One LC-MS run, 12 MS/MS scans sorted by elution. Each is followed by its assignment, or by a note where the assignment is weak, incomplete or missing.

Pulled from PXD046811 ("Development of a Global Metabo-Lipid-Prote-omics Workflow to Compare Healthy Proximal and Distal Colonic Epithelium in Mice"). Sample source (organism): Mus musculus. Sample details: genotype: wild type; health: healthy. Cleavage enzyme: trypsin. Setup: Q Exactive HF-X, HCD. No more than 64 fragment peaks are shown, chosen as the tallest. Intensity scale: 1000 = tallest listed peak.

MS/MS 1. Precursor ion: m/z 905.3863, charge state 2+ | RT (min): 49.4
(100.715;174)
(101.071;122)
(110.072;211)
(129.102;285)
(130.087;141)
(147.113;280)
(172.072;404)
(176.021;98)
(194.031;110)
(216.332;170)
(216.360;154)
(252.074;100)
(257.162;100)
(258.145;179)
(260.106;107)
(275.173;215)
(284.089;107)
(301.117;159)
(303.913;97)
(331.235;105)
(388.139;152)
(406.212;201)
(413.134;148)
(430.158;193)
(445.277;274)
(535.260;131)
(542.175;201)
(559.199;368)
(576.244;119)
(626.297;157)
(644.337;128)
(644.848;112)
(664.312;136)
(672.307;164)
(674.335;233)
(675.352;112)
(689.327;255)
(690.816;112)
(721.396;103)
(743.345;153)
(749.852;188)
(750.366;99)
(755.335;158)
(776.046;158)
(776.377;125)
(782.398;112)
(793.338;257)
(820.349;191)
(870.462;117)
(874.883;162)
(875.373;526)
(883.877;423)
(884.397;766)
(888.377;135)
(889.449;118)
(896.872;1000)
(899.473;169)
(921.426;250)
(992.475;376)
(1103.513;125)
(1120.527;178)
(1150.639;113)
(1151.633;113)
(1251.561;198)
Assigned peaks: 147.113 [y1] | 275.173 [y2] | 406.212 [y3] | 535.260 [y4] | 793.338 [y6] | 921.426 [y7] | 992.475 [y8] | 1120.527 [y9] | 1251.561 [y10] | 626.297 [y10++] | 690.816 [y11++] | 755.335 [y12++] | 172.072 [b1] | 301.117 [b2] | 430.158 [b3] | 559.199 [b4] | 129.102 [y1-H2O] | 130.087 [y1-NH3] | 257.162 [y2-H2O] | 258.145 [y2-NH3] | 1103.513 [y9-NH3] | 284.089 [b2-NH3] | 413.134 [b3-NH3] | 542.175 [b4-NH3] | 896.872 [prec-NH3++] | 260.106 [internal MQ] | 388.139 [internal EEE] | 101.071 [immonium Q]
Possible peptides: {"(carb)-QEEEMQAKEEEMQK": 0.90}
Calculated monoisotopic mass: 1808.7557 Da
Precursor error: +1.3 ppm
Explained intensity: 49%
Bond coverage: 12 of 13

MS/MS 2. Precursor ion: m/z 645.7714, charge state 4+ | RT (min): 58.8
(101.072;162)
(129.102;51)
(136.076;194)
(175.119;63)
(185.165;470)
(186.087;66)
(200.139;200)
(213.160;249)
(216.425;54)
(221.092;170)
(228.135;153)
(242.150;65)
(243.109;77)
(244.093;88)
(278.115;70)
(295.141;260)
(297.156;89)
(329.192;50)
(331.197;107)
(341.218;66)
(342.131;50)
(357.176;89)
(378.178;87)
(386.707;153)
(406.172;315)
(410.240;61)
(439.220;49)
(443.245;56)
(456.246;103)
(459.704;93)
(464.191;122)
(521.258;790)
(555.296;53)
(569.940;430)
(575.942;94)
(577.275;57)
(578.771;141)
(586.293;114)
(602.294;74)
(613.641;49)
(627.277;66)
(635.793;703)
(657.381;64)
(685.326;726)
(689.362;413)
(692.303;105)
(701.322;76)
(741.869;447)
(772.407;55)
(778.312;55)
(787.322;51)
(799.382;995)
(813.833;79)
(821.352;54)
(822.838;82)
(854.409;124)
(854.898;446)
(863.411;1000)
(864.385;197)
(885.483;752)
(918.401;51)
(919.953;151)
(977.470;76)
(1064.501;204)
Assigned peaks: 175.119 [y1] | 464.191 [y3] | 577.275 [y4] | 692.303 [y5] | 821.352 [y6] | 918.401 [y7] | 459.704 [y7++] | 787.322 [b14-H2O++] | 822.838 [b15-H2O++]
Possible peptides: {"EN(deam)GGDRETFTHVC(cam)SAPEDIEC(cam)R": 0.30, "ENGGDR(cit)ETFTHVC(cam)SAPEDIEC(cam)R": 0.05, "none of these": 0.65}

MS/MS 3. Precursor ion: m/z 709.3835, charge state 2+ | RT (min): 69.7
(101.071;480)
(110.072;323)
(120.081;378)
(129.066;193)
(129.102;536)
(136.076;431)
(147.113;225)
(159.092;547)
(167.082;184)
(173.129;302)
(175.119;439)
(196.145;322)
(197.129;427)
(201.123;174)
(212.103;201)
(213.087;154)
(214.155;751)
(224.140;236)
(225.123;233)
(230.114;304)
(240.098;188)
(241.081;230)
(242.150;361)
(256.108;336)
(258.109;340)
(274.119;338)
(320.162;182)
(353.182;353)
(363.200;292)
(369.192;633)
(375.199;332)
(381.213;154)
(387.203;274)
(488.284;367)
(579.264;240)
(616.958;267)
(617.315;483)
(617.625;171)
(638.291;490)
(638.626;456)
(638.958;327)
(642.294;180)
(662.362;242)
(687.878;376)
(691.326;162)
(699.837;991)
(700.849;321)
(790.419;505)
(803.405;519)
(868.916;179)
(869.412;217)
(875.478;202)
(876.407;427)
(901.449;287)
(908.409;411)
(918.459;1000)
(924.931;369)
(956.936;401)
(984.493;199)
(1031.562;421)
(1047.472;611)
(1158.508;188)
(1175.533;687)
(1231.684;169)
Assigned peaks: 175.119 [y1] | 363.200 [y3] | 662.362 [y5] | 790.419 [y6] | 1031.562 [y8] | 1231.684 [y10] | 274.119 [b2] | 387.203 [b3] | 901.449 [y7-NH3] | 256.108 [b2-H2O] | 369.192 [b3-H2O] | 101.071 [immonium Q] | 159.092 [immonium W]
Possible peptides: {"WSLLQQQK(carb)TSR": 0.90}
Calculated monoisotopic mass: 1416.7474 Da
Precursor error: +3.6 ppm
Explained intensity: 22%
Bond coverage: 7 of 10

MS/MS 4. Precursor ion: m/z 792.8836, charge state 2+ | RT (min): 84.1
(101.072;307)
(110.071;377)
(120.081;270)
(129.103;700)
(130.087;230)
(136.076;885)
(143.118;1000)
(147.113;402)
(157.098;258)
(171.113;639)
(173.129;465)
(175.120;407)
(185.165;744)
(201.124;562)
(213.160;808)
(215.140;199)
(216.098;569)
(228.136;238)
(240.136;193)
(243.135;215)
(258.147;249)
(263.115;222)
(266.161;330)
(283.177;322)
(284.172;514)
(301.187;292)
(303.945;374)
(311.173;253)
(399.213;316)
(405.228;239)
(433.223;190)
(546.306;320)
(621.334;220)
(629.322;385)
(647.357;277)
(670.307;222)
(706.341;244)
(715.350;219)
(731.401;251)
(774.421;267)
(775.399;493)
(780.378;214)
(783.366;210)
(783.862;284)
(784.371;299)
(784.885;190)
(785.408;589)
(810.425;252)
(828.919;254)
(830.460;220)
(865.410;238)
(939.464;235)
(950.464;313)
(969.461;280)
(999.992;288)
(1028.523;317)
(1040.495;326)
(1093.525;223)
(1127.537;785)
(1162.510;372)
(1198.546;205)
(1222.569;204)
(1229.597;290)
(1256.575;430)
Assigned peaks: 147.113 [y1] | 284.172 [y2] | 546.306 [y4] | 647.357 [y5] | 810.425 [y6] | 939.464 [y7] | 1040.495 [y8] | 1127.537 [y9] | 1256.575 [y10] | 216.098 [b3] | 129.103 [y1-H2O] | 130.087 [y1-NH3] | 266.161 [y2-H2O] | 311.173 [b4-H2O] | 101.072 [a2] | 783.862 [prec-H2O++] | 784.371 [prec-NH3++] | 240.136 [internal GSL-H2O] | 258.147 [internal GSL] | 110.071 [immonium H] | 136.076 [immonium Y]
Possible peptides: {"AGSLESTEYTYVHK": 0.99}
Calculated monoisotopic mass: 1583.7468 Da
Precursor error: +3.7 ppm
Explained intensity: 36%
Bond coverage: 10 of 13

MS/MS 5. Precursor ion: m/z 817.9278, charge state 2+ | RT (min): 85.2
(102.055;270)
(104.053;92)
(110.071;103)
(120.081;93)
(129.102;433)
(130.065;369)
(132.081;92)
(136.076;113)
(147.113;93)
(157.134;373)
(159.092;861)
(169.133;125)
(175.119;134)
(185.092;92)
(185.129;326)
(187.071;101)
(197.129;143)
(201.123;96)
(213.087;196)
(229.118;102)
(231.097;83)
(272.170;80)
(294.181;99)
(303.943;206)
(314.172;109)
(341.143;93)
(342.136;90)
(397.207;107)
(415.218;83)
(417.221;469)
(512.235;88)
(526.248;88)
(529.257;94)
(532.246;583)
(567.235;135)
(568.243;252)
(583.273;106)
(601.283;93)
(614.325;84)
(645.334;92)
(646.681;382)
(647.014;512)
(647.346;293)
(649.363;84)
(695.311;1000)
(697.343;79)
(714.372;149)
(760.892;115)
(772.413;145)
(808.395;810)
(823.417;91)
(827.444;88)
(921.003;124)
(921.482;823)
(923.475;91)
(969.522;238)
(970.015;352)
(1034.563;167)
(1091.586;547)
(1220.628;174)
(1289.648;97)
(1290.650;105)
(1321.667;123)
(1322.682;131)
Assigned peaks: 175.119 [y1] | 417.221 [y4] | 532.246 [y5] | 695.311 [y6] | 808.395 [y7] | 921.482 [y8] | 1034.563 [y9] | 1091.586 [y10] | 1220.628 [y11] | 1321.667 [y12] | 185.129 [b2] | 314.172 [b3] | 415.218 [b4] | 601.283 [b6] | 714.372 [b7] | 827.444 [b8] | 397.207 [b4-H2O] | 526.248 [b5-H2O] | 583.273 [b6-H2O] | 157.134 [a2] | 187.071 [internal EG] | 213.087 [internal ET-H2O] | 231.097 [internal ET] | 102.055 [immonium E] | 136.076 [immonium Y]
Possible peptides: {"ALETEGLLLYN(deam)GNAR": 0.99}
Calculated monoisotopic mass: 1633.8312 Da
Precursor error: +6.0 ppm
Explained intensity: 51%
Bond coverage: 11 of 14

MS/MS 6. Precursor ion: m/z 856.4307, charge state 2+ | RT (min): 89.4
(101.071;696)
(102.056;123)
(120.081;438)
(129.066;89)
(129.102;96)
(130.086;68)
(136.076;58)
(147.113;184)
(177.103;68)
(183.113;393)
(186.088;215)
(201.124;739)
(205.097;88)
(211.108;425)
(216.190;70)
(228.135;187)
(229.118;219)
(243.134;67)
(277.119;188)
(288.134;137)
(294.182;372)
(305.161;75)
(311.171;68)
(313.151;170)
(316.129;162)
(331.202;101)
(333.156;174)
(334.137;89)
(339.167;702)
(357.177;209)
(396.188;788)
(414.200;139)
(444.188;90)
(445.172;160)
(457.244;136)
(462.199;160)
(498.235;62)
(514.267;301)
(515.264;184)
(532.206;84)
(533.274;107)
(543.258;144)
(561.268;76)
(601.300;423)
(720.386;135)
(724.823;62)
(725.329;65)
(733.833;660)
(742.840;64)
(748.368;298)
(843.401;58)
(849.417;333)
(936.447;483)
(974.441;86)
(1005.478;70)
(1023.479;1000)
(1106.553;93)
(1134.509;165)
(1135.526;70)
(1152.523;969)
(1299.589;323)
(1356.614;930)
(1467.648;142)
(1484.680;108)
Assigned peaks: 843.401 [y7] | 974.441 [y8] | 120.081 [immonium F] | 136.076 [immonium Y]
Possible peptides: {"VAVGPNTVMSFYN(deam)GVR": 0.50, "none of these": 0.50}

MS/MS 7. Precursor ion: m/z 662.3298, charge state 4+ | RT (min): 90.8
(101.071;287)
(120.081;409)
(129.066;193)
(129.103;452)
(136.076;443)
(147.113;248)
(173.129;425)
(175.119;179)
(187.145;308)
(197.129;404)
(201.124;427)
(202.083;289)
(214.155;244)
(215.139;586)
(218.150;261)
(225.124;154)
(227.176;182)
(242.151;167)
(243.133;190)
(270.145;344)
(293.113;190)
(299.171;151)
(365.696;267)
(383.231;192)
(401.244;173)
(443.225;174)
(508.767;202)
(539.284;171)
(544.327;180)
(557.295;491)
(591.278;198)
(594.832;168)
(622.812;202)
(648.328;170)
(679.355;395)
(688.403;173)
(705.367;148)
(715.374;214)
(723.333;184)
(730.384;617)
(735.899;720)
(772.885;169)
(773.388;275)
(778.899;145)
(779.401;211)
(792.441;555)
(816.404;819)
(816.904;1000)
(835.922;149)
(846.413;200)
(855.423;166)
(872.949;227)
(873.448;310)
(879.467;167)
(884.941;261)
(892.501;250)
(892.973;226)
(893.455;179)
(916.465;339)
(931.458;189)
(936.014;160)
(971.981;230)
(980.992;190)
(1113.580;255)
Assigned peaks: 147.113 [y1] | 544.327 [y4] | 931.458 [y8] | 705.367 [y12++] | 778.899 [y13++] | 835.922 [y14++] | 971.981 [y17++] | 648.328 [y17+++] | 299.171 [b3] | 591.278 [b5] | 129.103 [y1-H2O] | 773.388 [b7-H2O] | 101.071 [a1] | 120.081 [immonium F] | 136.076 [immonium Y] | 779.401 [y13++ 13C]
Possible peptides: {"QGLYELSANNFELHVSQGN(deam)HFIK": 0.80, "QGLYELSANNFELHVSQ(deam)GNHFIK": 0.05}

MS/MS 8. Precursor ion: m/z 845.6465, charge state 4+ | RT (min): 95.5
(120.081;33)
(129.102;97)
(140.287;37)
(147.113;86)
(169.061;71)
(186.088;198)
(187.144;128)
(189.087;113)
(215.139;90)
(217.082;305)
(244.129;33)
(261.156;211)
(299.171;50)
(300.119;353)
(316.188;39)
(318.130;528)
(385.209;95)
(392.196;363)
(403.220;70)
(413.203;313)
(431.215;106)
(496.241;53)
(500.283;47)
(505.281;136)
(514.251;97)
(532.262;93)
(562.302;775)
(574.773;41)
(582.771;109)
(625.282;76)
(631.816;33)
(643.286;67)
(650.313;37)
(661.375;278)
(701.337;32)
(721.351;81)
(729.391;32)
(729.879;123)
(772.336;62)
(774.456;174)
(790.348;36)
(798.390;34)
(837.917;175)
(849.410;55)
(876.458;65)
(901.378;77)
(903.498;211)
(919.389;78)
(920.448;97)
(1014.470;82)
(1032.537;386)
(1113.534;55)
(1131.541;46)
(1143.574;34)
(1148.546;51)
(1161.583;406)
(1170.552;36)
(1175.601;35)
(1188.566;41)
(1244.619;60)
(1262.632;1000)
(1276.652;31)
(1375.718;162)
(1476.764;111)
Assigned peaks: 147.113 [y1] | 650.313 [y5] | 721.351 [y6] | 849.410 [y7] | 920.448 [y8] | 1148.546 [y10] | 574.773 [y10++] | 186.088 [b2] | 299.171 [b3] | 129.102 [y1-H2O] | 169.061 [b2-NH3] | 120.081 [immonium F]
Possible peptides: {"GQLSDDEKFLFVDKNFM(ox)NSPMAQADW(diox)VAK": 0.35, "none of these": 0.65}

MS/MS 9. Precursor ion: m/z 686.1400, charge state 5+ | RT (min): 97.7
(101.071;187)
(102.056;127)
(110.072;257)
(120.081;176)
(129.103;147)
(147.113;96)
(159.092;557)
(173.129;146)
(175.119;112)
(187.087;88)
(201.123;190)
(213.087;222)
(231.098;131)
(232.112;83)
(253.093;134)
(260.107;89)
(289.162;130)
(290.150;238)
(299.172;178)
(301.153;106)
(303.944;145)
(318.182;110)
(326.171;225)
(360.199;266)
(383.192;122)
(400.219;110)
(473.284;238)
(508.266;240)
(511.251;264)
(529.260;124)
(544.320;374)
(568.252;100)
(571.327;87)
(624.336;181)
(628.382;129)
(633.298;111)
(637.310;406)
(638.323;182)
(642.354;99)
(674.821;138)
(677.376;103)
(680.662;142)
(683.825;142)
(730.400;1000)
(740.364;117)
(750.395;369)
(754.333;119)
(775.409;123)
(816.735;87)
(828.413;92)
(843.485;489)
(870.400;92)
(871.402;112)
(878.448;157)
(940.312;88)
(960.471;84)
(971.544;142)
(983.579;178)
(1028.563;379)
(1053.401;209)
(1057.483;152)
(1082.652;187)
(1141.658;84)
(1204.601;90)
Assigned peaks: 175.119 [y1] | 508.266 [y3] | 637.310 [y4] | 750.395 [y5] | 878.448 [y6] | 260.107 [b2] | 633.298 [b11++] | 683.825 [b12++] | 740.364 [b13++] | 816.735 [b21+++] | 674.821 [b12-H2O++] | 232.112 [a2] | 101.071 [immonium Q] | 102.056 [immonium E] | 110.072 [immonium H] | 120.081 [immonium F] | 159.092 [immonium W]
Possible peptides: {"C(cam)VIKHPN(deam)GTQETILLNHTFNETQIEWFR": 0.80, "none of these": 0.20}

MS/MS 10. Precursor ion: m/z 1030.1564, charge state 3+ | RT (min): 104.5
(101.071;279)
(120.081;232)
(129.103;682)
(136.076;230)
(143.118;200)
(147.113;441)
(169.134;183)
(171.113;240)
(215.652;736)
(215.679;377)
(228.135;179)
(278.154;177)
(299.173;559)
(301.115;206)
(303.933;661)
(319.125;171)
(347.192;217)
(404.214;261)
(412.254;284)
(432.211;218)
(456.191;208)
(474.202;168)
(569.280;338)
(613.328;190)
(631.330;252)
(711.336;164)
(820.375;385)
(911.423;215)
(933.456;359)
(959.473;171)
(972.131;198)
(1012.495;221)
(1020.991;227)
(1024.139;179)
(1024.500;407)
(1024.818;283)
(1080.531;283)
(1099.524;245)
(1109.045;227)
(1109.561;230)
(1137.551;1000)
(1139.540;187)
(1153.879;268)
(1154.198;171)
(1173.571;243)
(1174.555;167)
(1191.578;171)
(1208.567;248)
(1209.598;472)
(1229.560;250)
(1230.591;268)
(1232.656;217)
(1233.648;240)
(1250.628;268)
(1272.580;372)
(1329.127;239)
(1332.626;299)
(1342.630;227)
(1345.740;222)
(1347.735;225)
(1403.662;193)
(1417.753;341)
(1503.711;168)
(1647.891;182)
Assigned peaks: 147.113 [y1] | 278.154 [y2] | 569.280 [y4] | 820.375 [y6] | 933.456 [y7] | 1080.531 [y8] | 1137.551 [y9] | 1250.628 [y10] | 1272.580 [y21++] | 1329.127 [y22++] | 972.131 [y25+++] | 319.125 [b4] | 432.211 [b5] | 129.103 [y1-H2O] | 301.115 [b4-H2O] | 911.423 [b17-NH3++] | 404.214 [a5] | 1024.139 [prec-H2O+++] | 1024.500 [prec-NH3+++] | 101.071 [immonium Q] | 120.081 [immonium F] | 136.076 [immonium Y]
Possible peptides: {"SSSGLLEW(diox)DSKSDALETLGFLNHYQMK": 0.30, "none of these": 0.70}

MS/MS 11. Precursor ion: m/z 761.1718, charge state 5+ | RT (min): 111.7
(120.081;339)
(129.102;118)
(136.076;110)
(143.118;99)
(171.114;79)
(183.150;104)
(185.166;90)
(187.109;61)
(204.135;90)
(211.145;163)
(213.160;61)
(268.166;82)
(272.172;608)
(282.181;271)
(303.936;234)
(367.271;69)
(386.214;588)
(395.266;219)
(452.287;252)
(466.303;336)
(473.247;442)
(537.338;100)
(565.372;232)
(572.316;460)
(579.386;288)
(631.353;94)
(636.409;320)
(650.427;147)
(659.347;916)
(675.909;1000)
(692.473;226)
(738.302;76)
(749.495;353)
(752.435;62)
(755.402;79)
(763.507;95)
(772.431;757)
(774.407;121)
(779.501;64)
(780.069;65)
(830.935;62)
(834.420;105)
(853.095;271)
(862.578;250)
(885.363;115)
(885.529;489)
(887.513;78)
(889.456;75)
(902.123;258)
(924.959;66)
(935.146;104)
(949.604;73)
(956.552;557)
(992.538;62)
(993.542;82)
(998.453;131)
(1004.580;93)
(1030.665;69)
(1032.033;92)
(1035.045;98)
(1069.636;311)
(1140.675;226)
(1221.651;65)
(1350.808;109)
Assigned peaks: 889.456 [y14++] | 1032.033 [y17++] | 780.069 [y19+++] | 834.420 [y20+++] | 738.302 [b7] | 885.363 [b8] | 998.453 [b9] | 386.214 [y6-NH3++] | 120.081 [immonium F] | 136.076 [immonium Y]
Possible peptides: {"ADHGDEIFLVFGYQFGN(deam)IKLPYTEEEEQLSRR": 0.50, "none of these": 0.50}

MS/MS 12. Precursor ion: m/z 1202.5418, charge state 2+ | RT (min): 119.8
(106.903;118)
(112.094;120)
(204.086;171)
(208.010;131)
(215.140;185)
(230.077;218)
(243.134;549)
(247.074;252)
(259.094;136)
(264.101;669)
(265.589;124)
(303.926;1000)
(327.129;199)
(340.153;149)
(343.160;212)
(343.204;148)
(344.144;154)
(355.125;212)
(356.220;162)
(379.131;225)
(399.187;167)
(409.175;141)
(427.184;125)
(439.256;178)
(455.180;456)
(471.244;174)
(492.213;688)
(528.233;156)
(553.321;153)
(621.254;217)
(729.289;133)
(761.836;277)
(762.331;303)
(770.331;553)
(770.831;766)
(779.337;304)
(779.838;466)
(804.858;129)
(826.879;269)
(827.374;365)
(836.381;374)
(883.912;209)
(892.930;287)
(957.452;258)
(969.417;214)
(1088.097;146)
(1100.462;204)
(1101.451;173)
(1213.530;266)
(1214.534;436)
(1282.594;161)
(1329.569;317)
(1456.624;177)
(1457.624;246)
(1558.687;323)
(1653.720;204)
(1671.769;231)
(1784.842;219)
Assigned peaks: 264.101 [y2] | 259.094 [b2] | 1101.451 [b9] | 1214.534 [b10] | 1329.569 [b11] | 1457.624 [b12] | 1558.687 [b13] | 779.838 [b13++] | 1671.769 [b14] | 836.381 [b14++] | 1784.842 [b15] | 892.930 [b15++] | 957.452 [b16++] | 247.074 [y2-NH3] | 770.831 [b13-H2O++] | 1653.720 [b14-H2O] | 827.374 [b14-H2O++] | 883.912 [b15-H2O++] | 343.204 [internal QTL]
Possible peptides: {"EEN(deam)LSMHQMLDQTLLELNNM": 0.35, "EENLSMHQ(deam)MLDQTLLELNNM": 0.05, "none of these": 0.60}